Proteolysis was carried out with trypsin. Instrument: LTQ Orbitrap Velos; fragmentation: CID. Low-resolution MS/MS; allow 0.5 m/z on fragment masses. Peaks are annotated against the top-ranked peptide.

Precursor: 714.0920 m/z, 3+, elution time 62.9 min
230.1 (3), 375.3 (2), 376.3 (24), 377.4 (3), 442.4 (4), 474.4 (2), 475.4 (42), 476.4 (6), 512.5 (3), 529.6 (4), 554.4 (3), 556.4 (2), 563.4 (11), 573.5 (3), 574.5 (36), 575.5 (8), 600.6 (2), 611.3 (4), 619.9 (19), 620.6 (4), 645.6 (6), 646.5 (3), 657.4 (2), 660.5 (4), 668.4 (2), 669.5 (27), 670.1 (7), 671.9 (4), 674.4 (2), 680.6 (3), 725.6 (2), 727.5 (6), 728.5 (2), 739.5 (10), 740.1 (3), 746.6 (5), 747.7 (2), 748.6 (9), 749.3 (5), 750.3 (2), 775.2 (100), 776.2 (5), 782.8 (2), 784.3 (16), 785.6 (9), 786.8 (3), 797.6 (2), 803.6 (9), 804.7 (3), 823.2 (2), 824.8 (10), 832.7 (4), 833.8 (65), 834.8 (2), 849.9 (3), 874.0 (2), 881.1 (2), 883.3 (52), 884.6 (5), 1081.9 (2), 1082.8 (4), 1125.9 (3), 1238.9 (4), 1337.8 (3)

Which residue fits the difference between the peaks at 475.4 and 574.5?
The distance between the peaks is 99.1, which fits the residue mass of valine (V), 99.1.

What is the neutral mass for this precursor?
2139.254 Da [(m/z − 1.00728) × 3].

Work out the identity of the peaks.
- y1+, 376.3
- y1+ isotope, 377.4
- b2+, 442.4
- y2+, 475.4
- y2+ isotope, 476.4
- y3-H2O+, 556.4
- b9++, 563.4
- y3+, 574.5
- y3+ isotope, 575.5
- b10++, 619.9
- y4+, 645.6
- y4+ isotope, 646.5
- b11-H2O++, 660.5
- b11++, 669.5
- b5+, 727.5
- b13-H2O++, 739.5
- y5+, 746.6
- y5+ isotope, 747.7
- b13++, 748.6
- b14-H2O++, 775.2
- b14++, 784.3
- y6-H2O+, 785.6
- y6-H2O+ isotope, 786.8
- y6+, 803.6
- y6+ isotope, 804.7
- b15-H2O++, 824.8
- b15++, 833.8
- b16-H2O++, 874.0
- b16++, 883.3
- y7-H2O+, 884.6
- b11+, 1337.8

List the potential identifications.
(+229.16)-VLSPTPDGELVGTAVVK(+229.16) (99%)

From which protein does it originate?
Translation initiation factor IF-2, chloroplastic (PECAL_3P20530, A0A8J2SKJ2), residues 702 to 718.

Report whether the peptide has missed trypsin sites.
None present.

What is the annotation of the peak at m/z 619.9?
What appears at m/z 619.9 is b10++, namely the first 10 residues (VLSPTPDGEL), charge 2+.